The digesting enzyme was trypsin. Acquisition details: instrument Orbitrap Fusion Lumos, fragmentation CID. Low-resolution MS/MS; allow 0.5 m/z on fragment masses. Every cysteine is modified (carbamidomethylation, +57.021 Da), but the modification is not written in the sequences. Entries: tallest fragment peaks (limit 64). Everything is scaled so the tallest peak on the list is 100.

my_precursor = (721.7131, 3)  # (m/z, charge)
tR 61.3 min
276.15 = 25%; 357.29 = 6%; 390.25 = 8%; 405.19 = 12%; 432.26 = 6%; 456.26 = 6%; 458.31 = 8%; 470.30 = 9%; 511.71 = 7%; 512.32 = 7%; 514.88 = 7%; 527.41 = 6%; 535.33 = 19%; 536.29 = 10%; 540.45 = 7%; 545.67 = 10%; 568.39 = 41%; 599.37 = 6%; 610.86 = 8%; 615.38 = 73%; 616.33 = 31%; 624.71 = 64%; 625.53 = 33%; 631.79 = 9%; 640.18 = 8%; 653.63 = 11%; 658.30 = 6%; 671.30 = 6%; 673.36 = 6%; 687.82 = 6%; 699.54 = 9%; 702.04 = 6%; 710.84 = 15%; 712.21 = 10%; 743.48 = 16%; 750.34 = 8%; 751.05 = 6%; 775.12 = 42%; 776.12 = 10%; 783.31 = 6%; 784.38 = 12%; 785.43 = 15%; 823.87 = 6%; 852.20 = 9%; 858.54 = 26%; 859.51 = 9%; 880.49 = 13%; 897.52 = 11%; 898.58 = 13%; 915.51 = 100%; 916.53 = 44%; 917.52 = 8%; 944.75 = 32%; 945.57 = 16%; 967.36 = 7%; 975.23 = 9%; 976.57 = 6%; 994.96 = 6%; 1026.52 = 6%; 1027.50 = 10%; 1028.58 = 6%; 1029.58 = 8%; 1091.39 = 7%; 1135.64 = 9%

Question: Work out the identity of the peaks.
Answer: 276.15 y2 or b3-H2O, 405.19 y3, 458.31 y8^2, 511.71 b11^2, 514.88 y9^2, 535.33 b6, 568.39 b12^2, 615.38 y5, 616.33 y5 isotope, 624.71 b13^2, 653.63 b14^2, 710.84 b15^2, 743.48 y6, 775.12 b16^2, 858.54 y7, 859.51 y7 isotope, 897.52 y8-H2O, 915.51 y8, 916.53 y8 isotope, 944.75 b19^2, 994.96 b20^2, 1135.64 b12

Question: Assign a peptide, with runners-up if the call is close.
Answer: VHGGAIPAGFDLLGDQPLETR
Match confidence: 0.99